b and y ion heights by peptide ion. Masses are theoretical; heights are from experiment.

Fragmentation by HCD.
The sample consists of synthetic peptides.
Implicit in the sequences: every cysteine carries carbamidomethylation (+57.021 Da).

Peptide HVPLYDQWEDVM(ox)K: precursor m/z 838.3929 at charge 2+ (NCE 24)
<pre>
mz 237.135 abund 100 b_2
mz 294.148 abund 3 y_2
mz 393.217 abund 3 y_3
mz 508.244 abund 2 y_4
mz 720.329 abund 17 y_11++
mz 725.362 abund 2 b_6
mz 769.863 abund 4 y_12++
mz 951.424 abund 3 y_7
mz 1066.451 abund 2 y_8
mz 1229.514 abund 2 y_9
mz 1283.569 abund 2 b_10
mz 1382.638 abund 1 b_11
mz 1439.651 abund 86 y_11
</pre>

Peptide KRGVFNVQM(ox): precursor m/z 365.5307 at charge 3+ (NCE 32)
<pre>
mz 166.053 abund 80 y_1
mz 221.150 abund 2 b_4++
mz 285.203 abund 16 b_2
mz 294.684 abund 9 b_5++
mz 342.225 abund 5 b_3
mz 351.706 abund 29 b_6++
mz 401.240 abund 15 b_7++
mz 441.293 abund 13 b_4
mz 588.362 abund 27 b_5
mz 702.405 abund 100 b_6
mz 801.473 abund 5 b_7
</pre>

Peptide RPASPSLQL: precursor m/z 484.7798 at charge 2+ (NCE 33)
<pre>
mz 132.102 abund 16 y_1
mz 254.161 abund 2 b_2
mz 255.145 abund 1 b_5++
mz 260.160 abund 8 y_2
mz 298.661 abund 4 b_6++
mz 325.198 abund 3 b_3
mz 355.203 abund 5 b_7++
mz 412.230 abund 20 b_4
mz 419.233 abund 3 b_8++
mz 557.329 abund 1 y_5
mz 596.315 abund 100 b_6
mz 709.399 abund 76 b_7
mz 837.458 abund 26 b_8
</pre>

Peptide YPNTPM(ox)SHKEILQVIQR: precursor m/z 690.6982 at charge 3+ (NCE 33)
<pre>
mz 175.119 abund 19 y_1
mz 261.123 abund 26 b_2
mz 303.178 abund 9 y_2
mz 375.166 abund 8 b_3
mz 416.262 abund 20 y_3
mz 476.214 abund 14 b_4
mz 515.330 abund 29 y_4
mz 536.748 abund 7 b_9++
mz 563.851 abund 9 y_9++
mz 601.269 abund 9 b_10++
mz 632.380 abund 9 y_10++
mz 643.389 abund 54 y_5
mz 657.811 abund 7 b_11++
mz 675.896 abund 10 y_11++
mz 714.353 abund 3 b_12++
mz 749.414 abund 6 y_12++
mz 756.473 abund 61 y_6
mz 778.382 abund 2 b_13++
mz 797.940 abund 100 y_13++
mz 848.464 abund 27 y_14++
mz 869.557 abund 40 y_7
mz 905.486 abund 53 y_15++
mz 954.012 abund 25 y_16++
mz 998.599 abund 53 y_8
mz 1126.694 abund 16 y_9
mz 1263.753 abund 6 y_10
mz 1350.785 abund 6 y_11
</pre>

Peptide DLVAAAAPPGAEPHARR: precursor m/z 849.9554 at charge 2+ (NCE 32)
<pre>
mz 175.119 abund 47 y_1
mz 229.118 abund 53 b_2
mz 328.187 abund 56 b_3
mz 331.220 abund 3 y_2
mz 399.224 abund 37 b_4
mz 447.239 abund 4 y_8++
mz 470.261 abund 51 b_5
mz 495.765 abund 5 y_9++
mz 541.298 abund 54 b_6
mz 544.291 abund 99 y_10++
mz 579.810 abund 26 y_11++
mz 612.335 abund 15 b_7
mz 615.329 abund 10 y_12++
mz 636.369 abund 53 y_5
mz 650.847 abund 17 y_13++
mz 686.366 abund 19 y_14++
mz 735.900 abund 14 y_15++
mz 792.442 abund 100 y_16++
mz 893.470 abund 4 y_8
mz 990.523 abund 15 y_9
mz 1087.576 abund 75 y_10
mz 1158.613 abund 18 y_11
mz 1229.650 abund 12 y_12
mz 1300.687 abund 8 y_13
mz 1371.724 abund 9 y_14
mz 1524.792 abund 9 b_16
</pre>